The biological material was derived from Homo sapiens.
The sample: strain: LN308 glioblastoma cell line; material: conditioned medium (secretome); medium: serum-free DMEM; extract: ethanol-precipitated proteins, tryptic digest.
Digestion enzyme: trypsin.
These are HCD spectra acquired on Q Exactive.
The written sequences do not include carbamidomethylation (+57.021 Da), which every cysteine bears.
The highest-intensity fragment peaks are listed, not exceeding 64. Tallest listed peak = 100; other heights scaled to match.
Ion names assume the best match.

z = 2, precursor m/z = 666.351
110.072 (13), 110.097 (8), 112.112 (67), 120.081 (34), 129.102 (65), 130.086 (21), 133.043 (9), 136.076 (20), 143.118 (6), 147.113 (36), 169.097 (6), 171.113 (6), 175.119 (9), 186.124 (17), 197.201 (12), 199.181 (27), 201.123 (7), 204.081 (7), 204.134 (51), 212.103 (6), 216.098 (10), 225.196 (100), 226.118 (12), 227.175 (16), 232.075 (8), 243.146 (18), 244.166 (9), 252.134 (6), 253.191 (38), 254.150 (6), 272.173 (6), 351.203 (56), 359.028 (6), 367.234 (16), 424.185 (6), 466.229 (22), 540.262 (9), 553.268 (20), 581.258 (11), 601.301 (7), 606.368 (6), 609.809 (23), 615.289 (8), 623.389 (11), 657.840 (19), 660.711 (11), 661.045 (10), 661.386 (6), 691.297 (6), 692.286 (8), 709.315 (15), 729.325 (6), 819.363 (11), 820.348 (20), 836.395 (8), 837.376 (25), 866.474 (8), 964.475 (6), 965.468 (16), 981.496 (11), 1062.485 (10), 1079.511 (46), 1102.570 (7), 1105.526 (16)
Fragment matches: 225.196 a2, 112.112 a1, 129.102 y1-H2O, 351.203 y3, 204.134 y2, 1079.511 y9, 253.191 b2, 147.113 y1, 120.081 F immonium, 837.376 y7, 466.229 y4, 130.086 y1-NH3, 820.348 y7-NH3, 657.840 parent-NH3²⁺, 243.146 internal NK, 186.124 y2-H2O, 965.468 y8, 367.234 b3, 709.315 y6, 581.258 y5, 981.496 b8, 623.389 b5, 819.363 y7-H2O, 1062.485 y9-NH3, 540.262 y9²⁺, 866.474 b7, 692.286 y6-NH3, 964.475 b8-NH3
Best candidate: (+26.02)-ILNKQQDDFGK
Chance of being right: 0.65